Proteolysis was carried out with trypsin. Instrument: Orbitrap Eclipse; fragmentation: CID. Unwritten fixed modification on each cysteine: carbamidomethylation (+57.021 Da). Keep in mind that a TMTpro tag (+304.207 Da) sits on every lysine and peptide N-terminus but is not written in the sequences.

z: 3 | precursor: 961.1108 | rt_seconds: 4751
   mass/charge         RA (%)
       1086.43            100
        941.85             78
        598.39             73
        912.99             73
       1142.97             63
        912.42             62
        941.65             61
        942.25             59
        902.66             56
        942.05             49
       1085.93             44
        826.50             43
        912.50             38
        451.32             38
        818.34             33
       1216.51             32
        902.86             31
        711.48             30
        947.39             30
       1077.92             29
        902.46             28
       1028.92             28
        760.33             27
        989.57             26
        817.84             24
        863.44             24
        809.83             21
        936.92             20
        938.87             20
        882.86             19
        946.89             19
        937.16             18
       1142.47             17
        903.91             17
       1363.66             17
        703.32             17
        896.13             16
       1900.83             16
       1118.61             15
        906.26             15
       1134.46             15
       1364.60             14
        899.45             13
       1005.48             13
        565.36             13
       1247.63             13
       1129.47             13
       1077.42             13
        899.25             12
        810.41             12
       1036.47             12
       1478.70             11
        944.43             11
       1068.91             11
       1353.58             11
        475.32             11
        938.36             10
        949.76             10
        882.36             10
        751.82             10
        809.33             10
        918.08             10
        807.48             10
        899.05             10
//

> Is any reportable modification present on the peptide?
The answer is no.

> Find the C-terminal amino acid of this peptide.
That is lysine (K).

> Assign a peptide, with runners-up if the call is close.
YNNNHNNNDDDEEYDIFK
Conf.: 99%

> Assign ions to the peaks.
451.32 = y1 | 598.39 = y2 | 711.48 = y3 | 751.82 = b10-NH3²⁺ | 760.33 = b10²⁺ | 809.33 = b11-NH3²⁺ | 810.41 = b4 | 817.84 = b11²⁺ | 818.34 = b11²⁺ isotope | 826.50 = y4 | 882.36 = b12²⁺ | 882.86 = b12²⁺ isotope | 938.36 = b13-NH3²⁺ | 938.87 = b13-NH3²⁺ isotope | 946.89 = b13²⁺ | 947.39 = b13²⁺ isotope | 989.57 = y5 | 1036.47 = y14²⁺ | 1077.42 = b15-NH3²⁺ | 1077.92 = b15-NH3²⁺ isotope | 1085.93 = b15²⁺ | 1086.43 = b15²⁺ isotope | 1118.61 = y6 | 1142.47 = b16²⁺